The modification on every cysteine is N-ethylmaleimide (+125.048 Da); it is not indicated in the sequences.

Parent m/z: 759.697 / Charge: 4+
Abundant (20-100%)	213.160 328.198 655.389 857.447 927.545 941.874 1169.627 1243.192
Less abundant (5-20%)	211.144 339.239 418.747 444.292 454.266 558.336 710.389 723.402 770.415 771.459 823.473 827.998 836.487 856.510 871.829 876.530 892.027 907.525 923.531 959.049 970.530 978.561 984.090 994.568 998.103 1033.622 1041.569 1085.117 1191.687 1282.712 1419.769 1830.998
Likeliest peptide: LVPLKPTGELAASILLHLGAALSDPNAVVR 99%
Modifications: none | Elemental formula: C138H235N37O39 | Calculated mass: 3034.7543 Da | Matched intensity: 74% | Backbone bonds with an ion: 17 of 29 | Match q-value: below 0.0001 | Source protein: C11.1, isoform A (c11.1, Q9W350)
Peak assignments: 655.389 y6; 857.447 y8; 328.198 y6²⁺; 941.874 y28³⁺; 1243.192 y25²⁺; 1169.627 y12; 213.160 b2; 770.415 y7; 339.239 int PLK; 1033.622 b21²⁺; 970.530 y9; 1282.712 y13; 211.144 int PL; 710.389 y14²⁺; 959.049 y19²⁺; 923.531 y18²⁺; 1041.569 y10; 558.336 y5; 998.103 b20²⁺; 994.568 y20²⁺; 1419.769 y14; 871.829 y26³⁺; 444.292 y4; 823.473 y16²⁺

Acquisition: Taxonomy: Drosophila melanogaster. Digestion was done with trypsin. Tandem mass spectra were obtained on Q Exactive Plus by means of HCD fragmentation.